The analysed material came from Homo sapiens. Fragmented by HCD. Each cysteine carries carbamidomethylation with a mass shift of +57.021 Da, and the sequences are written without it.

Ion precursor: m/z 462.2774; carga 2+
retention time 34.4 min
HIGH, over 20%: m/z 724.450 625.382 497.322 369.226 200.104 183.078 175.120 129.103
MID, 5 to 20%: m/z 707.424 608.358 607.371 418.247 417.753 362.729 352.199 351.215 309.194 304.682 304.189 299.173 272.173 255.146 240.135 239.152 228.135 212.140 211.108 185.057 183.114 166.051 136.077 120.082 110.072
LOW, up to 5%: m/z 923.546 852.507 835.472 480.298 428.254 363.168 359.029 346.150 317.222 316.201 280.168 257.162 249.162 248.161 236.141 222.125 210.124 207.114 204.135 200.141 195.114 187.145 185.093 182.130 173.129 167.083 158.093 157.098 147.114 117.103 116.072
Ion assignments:
369.226 y3
724.450 y6
200.104 b2
625.382 y5
497.322 y4
175.120 y1
183.078 b2-17
352.199 y3-17
228.135 int QV
608.358 y5-17
299.173 b3
351.215 y3-18
362.729 y6^2
272.173 y2
418.247 y7-17^2
304.682 y5-17^2
255.146 y2-17
707.424 y6-17
923.546 p
158.093 y1-17
852.507 y7
200.141 int QV-28
480.298 y4-17
249.162 y4^2
257.162 int QK
195.114 int PP
Candidate sequences: {"AQVQKPPR": 0.99}
Molecular formula: C40H70N14O11; Calculated monoisotopic mass: 922.5348 Da; Order not shown by the fragments: none